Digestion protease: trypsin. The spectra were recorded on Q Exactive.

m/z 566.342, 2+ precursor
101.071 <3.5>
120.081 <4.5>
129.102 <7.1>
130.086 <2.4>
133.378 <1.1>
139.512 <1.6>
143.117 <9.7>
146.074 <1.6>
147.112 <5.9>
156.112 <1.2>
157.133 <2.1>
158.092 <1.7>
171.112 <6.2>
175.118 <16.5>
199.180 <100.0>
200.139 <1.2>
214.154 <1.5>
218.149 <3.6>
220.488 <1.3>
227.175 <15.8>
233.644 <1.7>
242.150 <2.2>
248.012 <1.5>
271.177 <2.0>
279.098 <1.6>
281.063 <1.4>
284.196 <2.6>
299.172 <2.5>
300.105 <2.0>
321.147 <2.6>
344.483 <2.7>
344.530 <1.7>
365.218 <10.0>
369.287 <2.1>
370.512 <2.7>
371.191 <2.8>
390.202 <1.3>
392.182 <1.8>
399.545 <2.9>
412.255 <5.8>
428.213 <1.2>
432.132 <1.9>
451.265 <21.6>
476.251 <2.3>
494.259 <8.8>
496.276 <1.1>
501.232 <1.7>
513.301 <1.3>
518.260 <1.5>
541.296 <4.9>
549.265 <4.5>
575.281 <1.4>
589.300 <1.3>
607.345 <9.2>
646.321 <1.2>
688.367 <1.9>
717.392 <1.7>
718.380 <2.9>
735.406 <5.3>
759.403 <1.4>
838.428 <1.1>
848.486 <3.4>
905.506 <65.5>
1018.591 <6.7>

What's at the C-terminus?
Residue: lysine (K).

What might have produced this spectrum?
IIGIQIEFAK (0.99)

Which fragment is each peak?
Q immonium (101.07), F immonium (120.08), y1-H2O (129.10), y1-NH3 (130.09), int. IG-CO (143.12), y1 (147.11), int. IG (171.11), a2 (199.18), y2-H2O (200.14), int. IQ-CO (214.15), y2 (218.15), b2 (227.18), int. IQ (242.15), b3 (284.20), int. GIQ (299.17), y3 (365.22), int. QIE (371.19), int. IEF (390.20), int. IGIQ (412.26), y4-H2O (476.25), y4 (494.26), int. QIEF (518.26), y5 (607.35), y6-H2O (717.39), y6-NH3 (718.38), y6 (735.41), y7 (848.49), y8 (905.51), y9 (1018.59)